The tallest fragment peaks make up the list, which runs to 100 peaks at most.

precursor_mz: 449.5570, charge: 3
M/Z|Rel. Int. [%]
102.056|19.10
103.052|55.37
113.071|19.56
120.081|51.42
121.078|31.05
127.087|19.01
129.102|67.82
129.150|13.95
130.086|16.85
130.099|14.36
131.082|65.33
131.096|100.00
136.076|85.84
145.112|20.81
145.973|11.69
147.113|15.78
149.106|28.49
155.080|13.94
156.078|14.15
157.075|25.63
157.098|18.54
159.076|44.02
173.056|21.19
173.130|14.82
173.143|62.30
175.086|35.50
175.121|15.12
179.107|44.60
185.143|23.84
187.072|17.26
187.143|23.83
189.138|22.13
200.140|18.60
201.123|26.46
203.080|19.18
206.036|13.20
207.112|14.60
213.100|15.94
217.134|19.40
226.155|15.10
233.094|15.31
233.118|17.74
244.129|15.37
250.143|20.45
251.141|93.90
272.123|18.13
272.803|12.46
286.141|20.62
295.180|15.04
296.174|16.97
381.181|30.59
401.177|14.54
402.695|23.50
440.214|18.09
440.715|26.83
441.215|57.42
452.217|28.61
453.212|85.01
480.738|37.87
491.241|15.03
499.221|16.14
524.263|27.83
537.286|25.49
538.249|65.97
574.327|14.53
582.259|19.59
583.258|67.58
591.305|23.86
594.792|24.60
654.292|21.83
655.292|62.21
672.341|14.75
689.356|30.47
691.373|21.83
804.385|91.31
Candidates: {"GTLDGVDDSSRPK": "99%"}
Modifications: none; Theoretical neutral mass: 1345.6474 Da; Error: +1.3 ppm; Matched intensity: 22%; Protein match: Uncharacterized protein (LOC112288164, A0A2K1JVX9); Protein's organism: Physcomitrium patens; Neutral mass: 1345.649 Da; Order not shown by the fragments: G1-T2, G5-V6, S9-P12
Marked peaks: 129.10 [y1-H2O+] | 130.09 [y1-NH3+] | 131.08 [a2+] | 147.11 [y1+] | 159.08 [b2+] | 226.16 [y2-H2O+] | 402.70 [y7++] | 480.74 [y9++] | 538.25 [y10++] | 574.33 [y5+] | 594.79 [y11++] | 689.36 [y6+] | 804.39 [y7+]

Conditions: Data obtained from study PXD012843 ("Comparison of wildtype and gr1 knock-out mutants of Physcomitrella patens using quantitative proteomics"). Source organism: Physcomitrium patens. Experimental condition: material: protonema; treatment: high light; time: 1 h; mixed genotypes: wild type background (plastid roGFP2 sensor line) and gr1 knockout. Protein digestion was performed with trypsin. Peptides were fragmented with HCD and the spectra were recorded on Q Exactive.